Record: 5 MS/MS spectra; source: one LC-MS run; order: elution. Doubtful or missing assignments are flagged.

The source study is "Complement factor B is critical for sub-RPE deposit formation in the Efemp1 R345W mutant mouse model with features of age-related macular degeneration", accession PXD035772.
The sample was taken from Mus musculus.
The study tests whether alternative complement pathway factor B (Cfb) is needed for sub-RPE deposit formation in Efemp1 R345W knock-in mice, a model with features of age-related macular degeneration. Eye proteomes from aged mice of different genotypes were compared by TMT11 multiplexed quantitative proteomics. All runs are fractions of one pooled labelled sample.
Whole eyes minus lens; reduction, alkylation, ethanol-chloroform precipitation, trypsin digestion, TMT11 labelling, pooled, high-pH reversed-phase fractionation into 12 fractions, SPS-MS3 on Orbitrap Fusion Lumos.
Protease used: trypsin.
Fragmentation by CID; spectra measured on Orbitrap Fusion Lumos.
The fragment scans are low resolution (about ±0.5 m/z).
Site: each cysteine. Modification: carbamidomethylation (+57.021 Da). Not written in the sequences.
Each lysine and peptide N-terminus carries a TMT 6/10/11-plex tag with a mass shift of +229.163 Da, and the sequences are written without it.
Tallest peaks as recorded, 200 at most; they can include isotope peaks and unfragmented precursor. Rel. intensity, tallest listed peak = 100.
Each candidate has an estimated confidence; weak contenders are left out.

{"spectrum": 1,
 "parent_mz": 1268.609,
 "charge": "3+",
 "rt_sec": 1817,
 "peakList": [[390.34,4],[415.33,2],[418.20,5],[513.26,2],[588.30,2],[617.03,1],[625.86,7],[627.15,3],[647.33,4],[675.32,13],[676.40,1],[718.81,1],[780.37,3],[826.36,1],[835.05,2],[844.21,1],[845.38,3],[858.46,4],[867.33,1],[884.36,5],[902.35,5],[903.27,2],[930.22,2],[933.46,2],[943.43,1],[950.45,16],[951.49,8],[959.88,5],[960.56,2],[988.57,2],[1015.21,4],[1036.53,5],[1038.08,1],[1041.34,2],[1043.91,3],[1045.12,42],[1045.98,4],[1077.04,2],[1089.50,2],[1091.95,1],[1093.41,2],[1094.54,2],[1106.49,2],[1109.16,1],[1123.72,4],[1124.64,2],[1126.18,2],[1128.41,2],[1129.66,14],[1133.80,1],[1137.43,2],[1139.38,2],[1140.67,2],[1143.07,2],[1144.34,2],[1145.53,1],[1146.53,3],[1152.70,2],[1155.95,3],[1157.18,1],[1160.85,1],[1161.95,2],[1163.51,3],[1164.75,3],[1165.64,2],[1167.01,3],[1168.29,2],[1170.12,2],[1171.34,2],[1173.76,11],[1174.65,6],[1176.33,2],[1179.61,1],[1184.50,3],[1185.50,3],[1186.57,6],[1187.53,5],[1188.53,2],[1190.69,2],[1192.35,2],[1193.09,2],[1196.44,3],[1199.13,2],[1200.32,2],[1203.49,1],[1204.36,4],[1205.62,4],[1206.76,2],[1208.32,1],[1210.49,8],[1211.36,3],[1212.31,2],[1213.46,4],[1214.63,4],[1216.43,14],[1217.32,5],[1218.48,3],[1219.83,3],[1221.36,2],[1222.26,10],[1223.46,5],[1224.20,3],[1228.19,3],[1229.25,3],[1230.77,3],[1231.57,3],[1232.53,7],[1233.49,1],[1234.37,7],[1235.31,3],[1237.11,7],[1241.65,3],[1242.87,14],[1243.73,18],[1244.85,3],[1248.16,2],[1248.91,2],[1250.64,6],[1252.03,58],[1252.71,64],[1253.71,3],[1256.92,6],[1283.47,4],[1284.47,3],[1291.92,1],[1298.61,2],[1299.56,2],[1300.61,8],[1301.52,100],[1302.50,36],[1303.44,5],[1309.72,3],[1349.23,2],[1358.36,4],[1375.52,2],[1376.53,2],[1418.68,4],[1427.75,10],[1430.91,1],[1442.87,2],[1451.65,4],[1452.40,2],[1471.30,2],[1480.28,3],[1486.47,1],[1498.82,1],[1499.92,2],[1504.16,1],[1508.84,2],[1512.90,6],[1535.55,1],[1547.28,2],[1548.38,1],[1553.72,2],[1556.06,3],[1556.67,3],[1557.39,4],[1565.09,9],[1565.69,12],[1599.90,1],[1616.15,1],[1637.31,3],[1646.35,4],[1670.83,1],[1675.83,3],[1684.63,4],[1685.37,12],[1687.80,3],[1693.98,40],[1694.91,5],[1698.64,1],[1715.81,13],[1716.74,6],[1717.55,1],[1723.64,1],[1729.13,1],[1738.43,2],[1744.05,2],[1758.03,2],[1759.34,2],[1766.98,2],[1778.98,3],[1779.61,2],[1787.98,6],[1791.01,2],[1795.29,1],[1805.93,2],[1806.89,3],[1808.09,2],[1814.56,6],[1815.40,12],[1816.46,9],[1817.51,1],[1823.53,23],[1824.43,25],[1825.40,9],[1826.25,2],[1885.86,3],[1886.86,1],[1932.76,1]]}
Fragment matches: 418.20 b2, 675.32 b5, 676.40 b5 13C, 780.37 y8, 845.38 b7, 884.36 b8-18, 902.35 b8, 903.27 b8 13C, 933.46 y10-17, 950.45 y10, 951.49 y10 13C, 988.57 y21^2+, 1045.12 y22^2+, 1077.04 b19^2+, 1129.66 y34^3+, 1146.53 y12-17, 1163.51 y12, 1186.57 b11, 1187.53 b11 13C, 1210.49 b35^3+, 1250.64 y13, 1252.03 y24^2+, 1301.52 b12, 1302.50 b12 13C, 1309.72 y25^2+, 1427.75 b26^2+, 1451.65 y28^2+, 1480.28 y29^2+, 1565.69 y31^2+, 1646.35 b31^2+, 1693.98 y34^2+, 1715.81 b14, 1716.74 b14 13C, 1805.93 y19, 1815.40 b35^2+, 1885.86 b16, 1886.86 b16 13C
Top candidate: GMP(ox)GSP(ox)GGP(ox)GNDGKP(ox)GP(ox)PGSQGESGRP(ox)GPP(ox)GPSGPR (confidence 0.60); GM(ox)PGSP(ox)GGP(ox)GNDGKP(ox)GPP(ox)GSQGESGRP(ox)GPP(ox)GPSGPR (confidence 0.15)

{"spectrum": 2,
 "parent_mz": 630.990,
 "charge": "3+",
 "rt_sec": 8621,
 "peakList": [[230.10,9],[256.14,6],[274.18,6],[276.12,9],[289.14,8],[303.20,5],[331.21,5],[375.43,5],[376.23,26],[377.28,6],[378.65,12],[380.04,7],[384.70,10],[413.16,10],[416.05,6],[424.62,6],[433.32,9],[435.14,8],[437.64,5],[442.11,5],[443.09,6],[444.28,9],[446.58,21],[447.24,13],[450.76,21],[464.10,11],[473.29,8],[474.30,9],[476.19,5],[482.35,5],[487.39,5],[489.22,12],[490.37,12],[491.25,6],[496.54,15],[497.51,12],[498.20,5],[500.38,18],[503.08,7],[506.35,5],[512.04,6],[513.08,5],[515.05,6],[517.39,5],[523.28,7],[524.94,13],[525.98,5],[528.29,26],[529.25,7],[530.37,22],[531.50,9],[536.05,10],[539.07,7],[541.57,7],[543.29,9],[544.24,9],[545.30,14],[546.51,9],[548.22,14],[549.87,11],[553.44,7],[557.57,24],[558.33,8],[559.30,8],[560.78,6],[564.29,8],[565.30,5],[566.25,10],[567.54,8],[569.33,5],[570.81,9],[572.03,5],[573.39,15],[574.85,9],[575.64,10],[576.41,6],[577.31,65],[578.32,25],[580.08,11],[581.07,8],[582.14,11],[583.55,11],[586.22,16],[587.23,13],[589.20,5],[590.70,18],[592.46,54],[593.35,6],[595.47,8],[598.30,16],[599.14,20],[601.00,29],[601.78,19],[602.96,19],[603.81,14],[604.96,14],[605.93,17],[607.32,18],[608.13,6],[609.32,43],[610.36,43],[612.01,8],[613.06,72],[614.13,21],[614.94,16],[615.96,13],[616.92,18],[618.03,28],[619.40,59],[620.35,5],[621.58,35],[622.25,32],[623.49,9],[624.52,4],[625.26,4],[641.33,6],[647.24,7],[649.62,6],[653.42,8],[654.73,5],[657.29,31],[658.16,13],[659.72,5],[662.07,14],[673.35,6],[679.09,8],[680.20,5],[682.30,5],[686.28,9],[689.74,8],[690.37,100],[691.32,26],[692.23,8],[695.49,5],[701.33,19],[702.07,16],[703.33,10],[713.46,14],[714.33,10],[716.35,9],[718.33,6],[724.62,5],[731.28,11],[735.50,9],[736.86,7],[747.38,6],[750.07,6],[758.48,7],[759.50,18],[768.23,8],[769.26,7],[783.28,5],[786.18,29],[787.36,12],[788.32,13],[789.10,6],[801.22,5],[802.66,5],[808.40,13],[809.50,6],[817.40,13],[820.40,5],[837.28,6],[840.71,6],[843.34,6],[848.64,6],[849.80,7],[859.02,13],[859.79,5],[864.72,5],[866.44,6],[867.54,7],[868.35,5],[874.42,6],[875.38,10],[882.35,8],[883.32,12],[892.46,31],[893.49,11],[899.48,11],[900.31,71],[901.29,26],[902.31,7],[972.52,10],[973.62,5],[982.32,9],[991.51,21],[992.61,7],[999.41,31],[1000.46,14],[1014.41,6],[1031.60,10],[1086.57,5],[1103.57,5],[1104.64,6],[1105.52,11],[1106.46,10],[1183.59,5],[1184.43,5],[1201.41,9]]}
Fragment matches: 276.12 y2, 413.16 y3, 450.76 y7^2+, 496.54 b6^2+, 500.38 y8^2+, 528.29 y4, 529.25 y4 13C, 559.30 b3-18, 577.31 b3, 578.32 b3 13C, 618.03 b8^2+, 657.29 y5, 658.16 y5 13C, 690.37 b4, 691.32 b4 13C, 808.40 b11^2+, 859.02 b12^2+, 874.42 b5-18, 892.46 b5, 893.49 b5 13C, 900.31 y7, 901.29 y7 13C, 991.51 b6, 992.61 b6 13C, 999.41 y8, 1000.46 y8 13C, 1105.52 b7, 1201.41 y9
Top candidate: SFLIW(ox)VNEEDHTR (confidence 0.90)
Formula: C82[13C]4H128N21[15N]O26; Theoretical neutral mass: 1889.9475 Da

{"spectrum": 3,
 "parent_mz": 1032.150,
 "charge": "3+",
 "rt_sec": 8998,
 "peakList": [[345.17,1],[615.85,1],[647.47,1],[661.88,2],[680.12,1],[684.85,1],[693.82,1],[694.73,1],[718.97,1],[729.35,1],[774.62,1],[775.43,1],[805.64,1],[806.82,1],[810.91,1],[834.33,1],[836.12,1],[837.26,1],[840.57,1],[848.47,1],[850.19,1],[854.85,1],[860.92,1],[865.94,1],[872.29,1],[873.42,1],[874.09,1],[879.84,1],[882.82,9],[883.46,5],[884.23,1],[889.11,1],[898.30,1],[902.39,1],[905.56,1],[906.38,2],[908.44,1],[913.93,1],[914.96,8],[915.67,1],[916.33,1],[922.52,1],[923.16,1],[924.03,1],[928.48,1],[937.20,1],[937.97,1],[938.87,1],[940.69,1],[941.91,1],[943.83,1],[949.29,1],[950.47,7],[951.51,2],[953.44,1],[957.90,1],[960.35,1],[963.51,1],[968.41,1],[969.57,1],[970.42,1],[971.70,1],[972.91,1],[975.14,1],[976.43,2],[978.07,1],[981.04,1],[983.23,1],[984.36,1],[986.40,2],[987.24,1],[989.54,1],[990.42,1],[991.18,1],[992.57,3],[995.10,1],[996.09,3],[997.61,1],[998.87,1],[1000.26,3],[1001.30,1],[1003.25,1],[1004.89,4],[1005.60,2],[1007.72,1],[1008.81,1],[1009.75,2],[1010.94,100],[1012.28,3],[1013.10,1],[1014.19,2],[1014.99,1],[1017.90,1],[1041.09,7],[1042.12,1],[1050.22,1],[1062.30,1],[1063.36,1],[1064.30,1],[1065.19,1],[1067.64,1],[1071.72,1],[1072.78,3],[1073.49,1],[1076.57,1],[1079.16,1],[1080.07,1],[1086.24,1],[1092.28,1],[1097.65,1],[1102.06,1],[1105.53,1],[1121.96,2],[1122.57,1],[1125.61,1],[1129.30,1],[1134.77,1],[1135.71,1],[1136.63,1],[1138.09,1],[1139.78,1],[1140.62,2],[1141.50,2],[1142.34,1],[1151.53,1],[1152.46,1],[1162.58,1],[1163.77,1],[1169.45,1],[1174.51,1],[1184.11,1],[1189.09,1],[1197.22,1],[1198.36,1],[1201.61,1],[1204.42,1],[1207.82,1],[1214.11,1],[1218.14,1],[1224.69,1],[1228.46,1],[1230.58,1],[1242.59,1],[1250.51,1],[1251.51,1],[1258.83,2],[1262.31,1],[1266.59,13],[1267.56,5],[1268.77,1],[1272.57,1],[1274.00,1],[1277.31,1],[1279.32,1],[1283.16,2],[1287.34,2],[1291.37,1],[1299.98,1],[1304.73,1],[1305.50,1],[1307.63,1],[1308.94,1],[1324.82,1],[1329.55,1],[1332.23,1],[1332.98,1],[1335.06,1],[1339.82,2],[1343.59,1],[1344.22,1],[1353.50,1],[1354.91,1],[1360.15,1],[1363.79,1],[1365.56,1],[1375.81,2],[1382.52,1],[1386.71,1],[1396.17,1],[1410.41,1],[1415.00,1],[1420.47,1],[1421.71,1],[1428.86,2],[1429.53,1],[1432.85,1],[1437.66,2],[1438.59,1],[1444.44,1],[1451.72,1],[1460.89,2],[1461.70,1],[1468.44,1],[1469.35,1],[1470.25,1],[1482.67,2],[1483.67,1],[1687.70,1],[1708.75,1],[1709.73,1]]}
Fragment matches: 882.82 y23-18^3+ or y23-17^3+, 914.96 b13^2+, 950.47 y8, 951.51 y8 13C, 1072.78 b17^2+, 1266.59 y12, 1267.56 y12 13C, 1460.89 b24^2+
Top candidate: DSM(ox)TLCW(kyn)SRPETDGGSDISGYIIER (confidence 0.75); DSMTLCW(kyn)SRP(ox)ETDGGSDISGYIIER (confidence 0.05)

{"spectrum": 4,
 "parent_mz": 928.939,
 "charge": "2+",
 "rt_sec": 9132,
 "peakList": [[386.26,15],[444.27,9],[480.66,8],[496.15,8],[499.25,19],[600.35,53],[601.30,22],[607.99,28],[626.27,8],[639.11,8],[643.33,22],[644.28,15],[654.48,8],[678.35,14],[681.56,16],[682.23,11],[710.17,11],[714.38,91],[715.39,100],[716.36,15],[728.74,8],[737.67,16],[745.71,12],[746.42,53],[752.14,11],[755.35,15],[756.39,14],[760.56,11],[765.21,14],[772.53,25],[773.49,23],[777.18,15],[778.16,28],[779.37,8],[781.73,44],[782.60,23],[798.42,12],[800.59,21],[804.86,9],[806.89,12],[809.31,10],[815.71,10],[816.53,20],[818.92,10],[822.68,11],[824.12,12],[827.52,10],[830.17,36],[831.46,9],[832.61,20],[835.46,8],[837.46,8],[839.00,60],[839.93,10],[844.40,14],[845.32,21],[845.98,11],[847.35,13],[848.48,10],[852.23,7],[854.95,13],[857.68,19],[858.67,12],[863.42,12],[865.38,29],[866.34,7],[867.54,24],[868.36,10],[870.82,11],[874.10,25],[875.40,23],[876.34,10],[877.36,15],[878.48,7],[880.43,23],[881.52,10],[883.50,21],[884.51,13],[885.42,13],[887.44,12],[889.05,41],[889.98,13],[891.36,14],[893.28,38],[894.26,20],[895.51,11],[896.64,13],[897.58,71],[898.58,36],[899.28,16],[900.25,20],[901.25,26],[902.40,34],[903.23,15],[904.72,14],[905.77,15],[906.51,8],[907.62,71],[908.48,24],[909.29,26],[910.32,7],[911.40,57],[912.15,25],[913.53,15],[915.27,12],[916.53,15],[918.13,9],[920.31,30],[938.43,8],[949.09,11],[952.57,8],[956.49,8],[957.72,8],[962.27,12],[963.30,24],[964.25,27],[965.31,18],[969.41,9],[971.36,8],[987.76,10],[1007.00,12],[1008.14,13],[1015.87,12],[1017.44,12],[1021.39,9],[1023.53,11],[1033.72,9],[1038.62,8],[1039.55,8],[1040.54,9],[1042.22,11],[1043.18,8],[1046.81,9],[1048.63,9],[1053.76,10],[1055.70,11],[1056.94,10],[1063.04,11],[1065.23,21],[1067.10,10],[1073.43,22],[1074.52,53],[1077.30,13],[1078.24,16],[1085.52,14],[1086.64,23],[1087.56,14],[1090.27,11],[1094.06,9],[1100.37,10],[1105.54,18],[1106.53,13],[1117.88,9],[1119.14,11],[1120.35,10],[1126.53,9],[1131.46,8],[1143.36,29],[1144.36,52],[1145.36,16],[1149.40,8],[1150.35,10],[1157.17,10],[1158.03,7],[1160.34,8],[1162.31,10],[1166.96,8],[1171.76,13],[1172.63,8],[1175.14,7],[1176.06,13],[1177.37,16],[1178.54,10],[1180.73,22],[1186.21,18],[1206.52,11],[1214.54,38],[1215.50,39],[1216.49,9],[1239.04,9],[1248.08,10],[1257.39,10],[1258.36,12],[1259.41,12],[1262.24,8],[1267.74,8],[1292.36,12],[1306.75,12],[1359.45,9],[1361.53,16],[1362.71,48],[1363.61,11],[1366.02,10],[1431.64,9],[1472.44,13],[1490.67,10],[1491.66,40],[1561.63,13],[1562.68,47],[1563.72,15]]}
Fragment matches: 386.26 b2, 496.15 y4, 499.25 b3, 600.35 b4, 601.30 b4 13C, 643.33 y5, 714.38 b5, 920.31 parent-18^2+, 1085.52 b8, 1143.36 y9, 1214.54 b9, 1257.39 y10, 1361.53 b10, 1490.67 b11, 1561.63 b12
Top candidate: GVLTNPNCEFEANY (confidence 0.80)

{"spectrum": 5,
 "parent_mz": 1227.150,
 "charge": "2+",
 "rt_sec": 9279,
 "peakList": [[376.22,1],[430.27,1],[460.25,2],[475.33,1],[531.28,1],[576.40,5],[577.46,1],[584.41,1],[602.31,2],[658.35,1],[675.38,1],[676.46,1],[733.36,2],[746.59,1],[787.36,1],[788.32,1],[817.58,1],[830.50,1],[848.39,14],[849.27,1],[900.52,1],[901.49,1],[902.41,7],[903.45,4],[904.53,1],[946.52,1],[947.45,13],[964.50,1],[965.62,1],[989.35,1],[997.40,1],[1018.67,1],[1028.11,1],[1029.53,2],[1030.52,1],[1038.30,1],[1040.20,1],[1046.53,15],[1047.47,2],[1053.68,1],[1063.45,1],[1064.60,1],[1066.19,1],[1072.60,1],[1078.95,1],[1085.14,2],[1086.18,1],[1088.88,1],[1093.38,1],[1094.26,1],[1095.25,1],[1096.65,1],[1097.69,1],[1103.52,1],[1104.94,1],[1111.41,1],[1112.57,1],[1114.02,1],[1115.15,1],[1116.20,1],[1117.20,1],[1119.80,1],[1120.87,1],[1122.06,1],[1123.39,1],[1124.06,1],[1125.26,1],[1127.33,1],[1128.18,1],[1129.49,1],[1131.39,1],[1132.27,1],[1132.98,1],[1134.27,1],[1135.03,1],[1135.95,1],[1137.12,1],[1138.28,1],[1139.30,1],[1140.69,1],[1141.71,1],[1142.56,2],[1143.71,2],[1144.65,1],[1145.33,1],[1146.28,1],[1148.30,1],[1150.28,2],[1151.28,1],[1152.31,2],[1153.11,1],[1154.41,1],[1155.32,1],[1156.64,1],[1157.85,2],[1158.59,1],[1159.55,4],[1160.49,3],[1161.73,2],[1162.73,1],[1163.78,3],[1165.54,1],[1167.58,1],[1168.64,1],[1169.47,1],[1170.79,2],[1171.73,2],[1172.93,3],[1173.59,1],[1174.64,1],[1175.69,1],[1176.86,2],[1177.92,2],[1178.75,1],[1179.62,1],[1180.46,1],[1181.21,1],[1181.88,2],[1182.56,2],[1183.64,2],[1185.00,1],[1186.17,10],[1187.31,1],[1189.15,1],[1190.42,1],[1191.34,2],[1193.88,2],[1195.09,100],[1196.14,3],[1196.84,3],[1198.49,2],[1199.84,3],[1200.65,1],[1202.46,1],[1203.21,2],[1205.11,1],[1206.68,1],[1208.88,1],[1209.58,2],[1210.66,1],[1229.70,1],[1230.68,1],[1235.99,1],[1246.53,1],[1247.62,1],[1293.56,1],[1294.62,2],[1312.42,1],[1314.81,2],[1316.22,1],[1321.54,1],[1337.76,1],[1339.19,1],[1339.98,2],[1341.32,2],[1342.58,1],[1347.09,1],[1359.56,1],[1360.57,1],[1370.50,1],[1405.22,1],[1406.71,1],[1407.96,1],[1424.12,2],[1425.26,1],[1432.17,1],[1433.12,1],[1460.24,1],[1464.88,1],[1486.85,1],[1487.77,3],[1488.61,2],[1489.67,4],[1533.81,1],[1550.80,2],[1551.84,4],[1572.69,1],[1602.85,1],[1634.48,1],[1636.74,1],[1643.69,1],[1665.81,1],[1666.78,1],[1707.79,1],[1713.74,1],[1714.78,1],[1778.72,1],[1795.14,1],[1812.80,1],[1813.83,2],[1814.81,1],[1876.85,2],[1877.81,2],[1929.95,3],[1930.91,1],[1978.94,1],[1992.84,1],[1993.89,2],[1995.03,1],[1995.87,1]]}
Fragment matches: 576.40 y3, 577.46 y3 13C, 902.41 b6, 903.45 b6 13C, 947.45 y7-17, 1046.53 b8, 1047.47 b8 13C, 1159.55 b9, 1160.49 b9 13C, 1550.80 y13, 1877.81 y16-18
Top candidate: TEPTEDSGISLEM(ox)AAVTVK as its M+1 isotope (confidence 0.90)
Formula: C99[13C]8H180N22[15N]2O38S; Theoretical neutral mass: 2451.2820 Da